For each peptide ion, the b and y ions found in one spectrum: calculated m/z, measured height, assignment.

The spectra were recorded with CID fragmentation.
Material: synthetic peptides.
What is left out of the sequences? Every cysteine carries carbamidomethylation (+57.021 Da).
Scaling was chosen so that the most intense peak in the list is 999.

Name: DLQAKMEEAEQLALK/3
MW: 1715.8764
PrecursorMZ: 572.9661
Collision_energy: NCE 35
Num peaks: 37
222.663 1 y4^2
229.118 142 b2
260.197 125 y2
286.692 8 y5^2
331.234 108 y3
344.178 5 b6^2
351.213 31 y6^2
357.177 79 b3
386.732 124 y7^2
408.700 52 b7^2
428.214 75 b4
444.318 107 y4
451.253 33 y8^2
473.221 120 b8^2
508.740 256 b9^2
515.774 42 y9^2
556.309 116 b5
572.377 1 y5
581.295 17 y10^2
637.290 141 b11^2
645.342 128 y11^2
680.861 988 y12^2
687.349 34 b6
693.832 252 b12^2
701.419 298 y6
729.351 611 b13^2
744.890 999 y13^2
772.456 182 y7
785.893 574 b14^2
816.392 74 b7
901.499 69 y8
945.435 101 b8
1016.472 44 b9
1030.542 5 y9
1145.514 15 b10
1273.573 2 b11
1457.694 3 b13

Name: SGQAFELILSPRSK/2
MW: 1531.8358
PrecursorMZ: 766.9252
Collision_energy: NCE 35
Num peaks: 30
234.145 7 y2
273.119 31 b3
344.156 50 b4
390.246 45 y3
457.295 16 y8^2
487.299 432 y4
491.225 42 b5
521.816 9 y9^2
574.331 999 y5
595.351 57 y10^2
620.267 77 b6
630.869 67 y11^2
650.356 13 b12^2
687.415 746 y6
693.872 13 b13^2
694.898 71 y12^2
723.409 34 y13^2
733.352 203 b7
800.499 458 y7
846.436 257 b8
913.583 374 y8
959.520 181 b9
1042.625 299 y9
1046.552 97 b10
1143.604 8 b11
1189.694 172 y10
1260.731 82 y11
1299.706 24 b12
1386.738 17 b13
1388.790 3 y12

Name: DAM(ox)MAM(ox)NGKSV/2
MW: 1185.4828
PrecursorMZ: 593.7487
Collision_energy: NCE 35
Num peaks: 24
187.071 28 b2
205.118 83 y2
326.160 14 y6^2
333.213 30 y3
334.107 72 b3
390.235 42 y4
427.199 16 y8^2
465.147 57 b4
491.693 103 b9^2
500.717 156 y9^2
504.278 120 y5
535.209 605 b10^2
536.184 999 b5
536.235 999 y10^2
651.313 97 y6
683.220 78 b6
722.350 89 y7
797.263 73 b7
853.391 89 y8
854.284 71 b8
982.379 193 b9
1000.426 16 y9
1069.411 14 b10
1071.463 7 y10

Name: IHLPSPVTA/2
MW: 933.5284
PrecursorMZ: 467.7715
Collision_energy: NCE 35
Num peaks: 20
191.103 241 y2
231.147 1 b4^2
251.150 14 b2
274.663 1 b5^2
290.171 2 y3
323.190 11 b6^2
364.234 59 b3
372.724 40 b7^2
387.224 80 y4
411.229 4 y8^2
423.248 999 b8^2
461.287 1 b4
474.256 3 y5
548.319 87 b5
571.309 31 y6
645.372 4 b6
684.393 11 y7
744.440 580 b7
821.452 1 y8
845.488 19 b8

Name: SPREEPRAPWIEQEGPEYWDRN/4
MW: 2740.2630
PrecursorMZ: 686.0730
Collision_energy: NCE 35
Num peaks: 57
289.162 21 y2
295.638 13 y4^2
300.143 5 b5^2
308.495 2 b8^3
340.846 8 b9^3
341.193 8 b3
377.169 36 y5^2
404.189 74 y3
440.567 29 b11^3
462.238 39 b8^2
470.236 9 b4
483.581 48 b12^3
490.217 268 y7^2
510.765 104 b9^2
518.728 123 y8^2
526.267 70 b13^3
569.281 263 b14^3
583.249 75 y9^2
588.288 473 b15^3
590.268 160 y4
599.278 80 b5
603.804 167 b10^2
620.639 92 b16^3
647.278 53 y10^2
660.346 364 b11^2
696.331 13 b6
715.005 48 y17^3
718.008 316 b18^3
724.868 299 b12^2
753.331 93 y5
758.019 24 y18^3
768.342 24 y12^2
780.034 164 b19^3
788.897 358 b13^2
818.377 110 b20^3
852.432 85 b7
853.418 638 b14^2
861.381 320 y13^2
881.929 999 b15^2
882.374 999 y6
885.418 78 y21^3
909.908 14 y14^2
930.455 16 b16^2
945.426 14 y15^2
979.427 108 y7
994.977 412 b17^2
1020.522 39 b9
1023.477 5 y16^2
1036.448 76 y8
1076.508 197 b18^2
1136.525 2 y18^2
1165.491 16 y9
1169.548 1 b19^2
1201.046 1 y19^2
1206.601 1 b10
1293.549 4 y10
1422.592 1 y11

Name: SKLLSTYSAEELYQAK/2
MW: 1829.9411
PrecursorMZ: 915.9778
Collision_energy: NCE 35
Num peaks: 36
329.218 95 b3
346.208 65 y3
442.302 304 b4
476.243 70 y8^2
476.261 70 b9^2
509.272 276 y4
529.334 134 b5
540.782 14 b10^2
601.290 193 y10^2
605.304 21 b11^2
622.356 181 y5
630.382 377 b6
695.330 104 y12^2
743.377 239 b13^2
751.398 262 y6
793.445 249 b7
807.406 322 b14^2
808.414 71 y14^2
842.925 222 b15^2
872.462 135 y15^2
880.441 592 y7
880.477 592 b8
951.478 439 y8
951.515 439 b9
1038.510 756 y9
1080.557 84 b10
1201.573 601 y10
1209.600 71 b11
1302.621 519 y11
1322.684 195 b12
1389.653 999 y12
1485.747 211 b13
1502.737 342 y13
1613.806 70 b14
1615.821 268 y14
1684.843 109 b15